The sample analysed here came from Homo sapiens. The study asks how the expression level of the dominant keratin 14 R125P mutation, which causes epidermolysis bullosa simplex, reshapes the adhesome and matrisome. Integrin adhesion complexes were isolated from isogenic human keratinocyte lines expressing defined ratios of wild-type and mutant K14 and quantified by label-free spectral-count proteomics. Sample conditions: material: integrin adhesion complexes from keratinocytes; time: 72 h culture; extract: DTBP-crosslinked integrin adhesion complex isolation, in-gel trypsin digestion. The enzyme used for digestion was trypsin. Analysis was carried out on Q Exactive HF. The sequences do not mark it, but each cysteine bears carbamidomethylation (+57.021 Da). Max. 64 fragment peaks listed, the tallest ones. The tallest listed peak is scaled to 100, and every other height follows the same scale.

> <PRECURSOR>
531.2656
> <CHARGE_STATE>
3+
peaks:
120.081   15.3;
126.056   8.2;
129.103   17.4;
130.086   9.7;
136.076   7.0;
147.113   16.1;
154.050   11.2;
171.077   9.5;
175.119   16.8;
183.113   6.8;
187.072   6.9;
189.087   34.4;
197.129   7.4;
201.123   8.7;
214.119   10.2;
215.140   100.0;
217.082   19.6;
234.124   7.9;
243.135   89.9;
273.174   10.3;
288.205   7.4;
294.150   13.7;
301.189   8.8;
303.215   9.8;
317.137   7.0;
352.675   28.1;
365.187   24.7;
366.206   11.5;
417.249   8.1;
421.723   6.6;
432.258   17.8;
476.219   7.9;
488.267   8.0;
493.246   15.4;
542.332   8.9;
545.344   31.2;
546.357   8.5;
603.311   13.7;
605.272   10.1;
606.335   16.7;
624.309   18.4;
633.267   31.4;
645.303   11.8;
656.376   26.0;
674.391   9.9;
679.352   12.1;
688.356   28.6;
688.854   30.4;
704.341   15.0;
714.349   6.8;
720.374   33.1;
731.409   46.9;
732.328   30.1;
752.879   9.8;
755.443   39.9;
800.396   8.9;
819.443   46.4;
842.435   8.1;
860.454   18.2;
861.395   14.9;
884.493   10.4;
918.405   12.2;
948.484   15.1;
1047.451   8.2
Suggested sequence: SEMREVEGELERK
Est. probability: 0.99
Other contenders: -
Calculated monoisotopic mass: 1590.7672 Da
Cleavages seen: 10 of 12
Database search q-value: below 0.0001
Protein match: Laminin subunit gamma-2 (LAMC2, Q13753)
Protein positions: 1051-1063
Order not shown by the fragments: M3-E5
Explained peaks:
ion	m/z
y6	731.409
a2	189.087
b5	633.267
y4	545.344
y11(2+)+i	688.854
b6	732.328
y11(2+)	688.356
y5-18	656.376
b2	217.082
y7	860.454
y3	432.258
y1-18	129.103
y1	147.113
a6	704.341
b8	918.405
y11-18(2+)	679.352
y6(2+)	366.206
y4(2+)	273.174
a5	605.272
y5	674.391
y12(2+)	752.879
y2	303.215
y1-17	130.086
b9	1047.451
y7-18	842.435
b5(2+)	317.137
y7-18(2+)	421.723